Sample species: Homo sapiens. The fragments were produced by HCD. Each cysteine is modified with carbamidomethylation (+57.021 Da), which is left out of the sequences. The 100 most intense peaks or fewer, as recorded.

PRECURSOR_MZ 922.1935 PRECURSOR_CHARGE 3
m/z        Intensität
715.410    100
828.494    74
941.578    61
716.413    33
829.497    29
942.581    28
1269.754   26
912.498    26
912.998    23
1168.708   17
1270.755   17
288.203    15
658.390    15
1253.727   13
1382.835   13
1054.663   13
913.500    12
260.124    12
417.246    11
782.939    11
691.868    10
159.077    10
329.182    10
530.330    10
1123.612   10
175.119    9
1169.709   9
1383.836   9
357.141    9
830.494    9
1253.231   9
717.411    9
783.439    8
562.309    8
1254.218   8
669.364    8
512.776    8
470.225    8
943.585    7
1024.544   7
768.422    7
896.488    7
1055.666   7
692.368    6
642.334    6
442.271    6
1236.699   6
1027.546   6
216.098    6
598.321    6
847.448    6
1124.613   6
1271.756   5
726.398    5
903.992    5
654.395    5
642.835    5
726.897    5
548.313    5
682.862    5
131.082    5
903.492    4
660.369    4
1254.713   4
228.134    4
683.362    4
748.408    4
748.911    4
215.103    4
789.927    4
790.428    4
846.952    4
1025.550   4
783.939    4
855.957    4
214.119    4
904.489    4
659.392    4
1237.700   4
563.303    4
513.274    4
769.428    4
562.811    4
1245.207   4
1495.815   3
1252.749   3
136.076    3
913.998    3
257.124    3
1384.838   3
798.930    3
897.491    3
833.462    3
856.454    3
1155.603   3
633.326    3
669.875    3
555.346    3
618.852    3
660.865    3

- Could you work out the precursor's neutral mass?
  2763.559 Da, found by subtracting 1.00728 from the m/z and multiplying the difference by 3.

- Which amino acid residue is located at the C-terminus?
  R = arginine.

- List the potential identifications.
  SATPGSDIKAVQQVITNLLIGQIELR, near certain

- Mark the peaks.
  131.082 = a2; 159.077 = b2; 175.119 = y1; 216.098 = internal-TN; 228.134 = internal-VQ; 257.124 = internal-QQ; 260.124 = b3; 288.203 = y2; 329.182 = internal-ITN; 357.141 = internal-PGSD; 417.246 = y3; 470.225 = internal-PGSDI; 530.330 = y4; 598.321 = internal-PGSDIK; 633.326 = b13-H2O 2+; 642.334 = b13 2+; 642.835 = b13 2+ iso1; 658.390 = y5; 659.392 = y5 iso1; 682.862 = b14-H2O 2+; 683.362 = b14-H2O 2+ iso1; 691.868 = b14 2+; 692.368 = b14 2+ iso1; 715.410 = y6; 716.413 = y6 iso1; 717.411 = y6 iso2; 748.408 = b15 2+; 748.911 = b15 2+ iso1; 789.927 = b16-H2O 2+; 790.428 = b16-H2O 2+ iso1; 798.930 = b16 2+; 828.494 = y7; 829.497 = y7 iso1; 830.494 = y7 iso2; 846.952 = b17-H2O 2+; 847.448 = b17-NH3 2+; 855.957 = b17 2+; 856.454 = b17 2+ iso1; 903.492 = b18-H2O 2+; 903.992 = b18-H2O 2+ iso1; 904.489 = b18-H2O 2+ iso2; 912.498 = b18 2+; 912.998 = b18 2+ iso1; 913.500 = b18 2+ iso2; 913.998 = b18 2+ iso3; 941.578 = y8; 942.581 = y8 iso1; 943.585 = y8 iso2; 1027.546 = b11; 1054.663 = y9; 1055.666 = y9 iso1; 1155.603 = b12; 1168.708 = y10; 1169.709 = y10 iso1; 1253.231 = y23 2+; 1253.727 = y23 2+ iso1; 1254.218 = y23 2+ iso2; 1254.713 = y23 2+ iso3; 1269.754 = y11; 1270.755 = y11 iso1; 1271.756 = y11 iso2; 1382.835 = y12; 1383.836 = y12 iso1; 1384.838 = y12 iso2; 1495.815 = b15

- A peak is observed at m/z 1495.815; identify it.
  m/z 1495.815 is assigned as b15, that is, the first 15 residues (SATPGSDIKAVQQVI), charge 1+.

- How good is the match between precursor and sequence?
  Calculation gives m/z 922.1904, hence an error of +3.3 ppm.